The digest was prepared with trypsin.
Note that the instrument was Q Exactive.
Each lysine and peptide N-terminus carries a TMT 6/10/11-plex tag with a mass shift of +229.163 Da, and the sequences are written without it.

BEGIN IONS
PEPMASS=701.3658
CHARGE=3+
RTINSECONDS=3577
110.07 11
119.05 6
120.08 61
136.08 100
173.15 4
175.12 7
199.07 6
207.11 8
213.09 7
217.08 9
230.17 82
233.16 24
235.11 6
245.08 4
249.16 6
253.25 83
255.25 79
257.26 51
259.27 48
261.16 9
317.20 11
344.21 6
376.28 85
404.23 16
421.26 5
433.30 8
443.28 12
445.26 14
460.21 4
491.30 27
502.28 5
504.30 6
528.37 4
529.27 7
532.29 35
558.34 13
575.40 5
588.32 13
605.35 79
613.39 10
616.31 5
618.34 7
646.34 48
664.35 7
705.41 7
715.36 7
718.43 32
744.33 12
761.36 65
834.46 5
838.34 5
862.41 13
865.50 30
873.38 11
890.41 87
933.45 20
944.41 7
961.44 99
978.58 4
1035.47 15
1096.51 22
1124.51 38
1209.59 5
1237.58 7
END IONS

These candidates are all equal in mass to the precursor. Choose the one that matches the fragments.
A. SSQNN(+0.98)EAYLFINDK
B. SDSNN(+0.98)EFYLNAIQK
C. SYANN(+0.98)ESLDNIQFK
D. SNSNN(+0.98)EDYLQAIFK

(A)
Matched b and y fragment ions: 15 for A, 2 for B, 2 for C and 2 for D.

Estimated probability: 0.98
Annotated peaks: 376.28 y1; 491.30 y2; 605.35 y3; 718.43 y4; 865.50 y5; 978.58 y6; 317.20 b1; 404.23 b2; 532.29 b3; 646.34 b4; 761.36 b5; 890.41 b6; 961.44 b7; 1124.51 b8; 1237.58 b9; 588.32 y3-NH3; 744.33 b5-NH3; 873.38 b6-NH3; 944.41 b7-NH3; 504.30 a3; 618.34 a4; 862.41 a6; 933.45 a7; 1096.51 a8; 1209.59 a9; 207.11 AY-CO internal; 217.08 N(+0.98)E-CO internal; 233.16 LF-CO internal; 235.11 AY internal; 245.08 N(+0.98)E internal; 261.16 LF internal; 120.08 Imm-F; 136.08 Imm-Y; 230.17 whole tag